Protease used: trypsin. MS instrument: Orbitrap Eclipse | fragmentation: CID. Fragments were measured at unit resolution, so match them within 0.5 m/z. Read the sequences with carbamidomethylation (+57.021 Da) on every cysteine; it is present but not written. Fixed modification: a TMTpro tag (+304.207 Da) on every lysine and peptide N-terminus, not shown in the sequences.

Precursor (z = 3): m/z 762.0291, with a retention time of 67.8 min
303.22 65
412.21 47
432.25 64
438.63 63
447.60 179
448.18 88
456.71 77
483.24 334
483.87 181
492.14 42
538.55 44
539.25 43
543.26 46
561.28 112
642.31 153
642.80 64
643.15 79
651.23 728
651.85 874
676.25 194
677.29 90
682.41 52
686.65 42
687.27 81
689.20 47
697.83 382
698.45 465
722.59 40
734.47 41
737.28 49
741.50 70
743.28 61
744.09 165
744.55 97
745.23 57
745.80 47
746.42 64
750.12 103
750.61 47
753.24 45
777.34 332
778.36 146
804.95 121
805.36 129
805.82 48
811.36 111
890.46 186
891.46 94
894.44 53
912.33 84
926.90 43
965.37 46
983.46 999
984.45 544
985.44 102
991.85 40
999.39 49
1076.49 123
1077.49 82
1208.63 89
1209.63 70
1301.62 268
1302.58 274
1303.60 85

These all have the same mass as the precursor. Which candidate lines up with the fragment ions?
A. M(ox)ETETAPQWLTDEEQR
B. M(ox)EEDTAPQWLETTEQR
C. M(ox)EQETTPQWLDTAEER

It's A: M(ox)ETETAPQWLTDEEQR.

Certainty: 99%
Annotated peaks:
m/z 303.22: y2 +QR
m/z 432.25: y3 +E
m/z 561.28: y4 +E
m/z 676.25: y5 +D
m/z 777.34: y6 +T
m/z 890.46: y7 +L
m/z 1076.49: y8 +W
m/z 539.25: y8²⁺
m/z 1301.62: y10 +PQ
m/z 651.23: y10²⁺
m/z 687.27: y11²⁺ +A
m/z 737.28: y12²⁺ +T
m/z 682.41: b3 +M(ox)ET
m/z 811.36: b4 +E
m/z 912.33: b5 +T
m/z 983.46: b6 +A
m/z 1208.63: b8 +PQ
m/z 697.83: b9²⁺ +W
m/z 805.36: b11²⁺ +LT
m/z 926.90: b13²⁺ +DE
m/z 543.26: y4-H2O
m/z 642.31: y10-H2O²⁺
m/z 894.44: b5-H2O
m/z 965.37: b6-H2O
m/z 677.29: y5 M+1
m/z 778.36: y6 M+1
m/z 891.46: y7 M+1
m/z 984.45: b6 M+1
m/z 1077.49: y8 M+1
m/z 1209.63: b8 M+1
m/z 1302.58: y10 M+1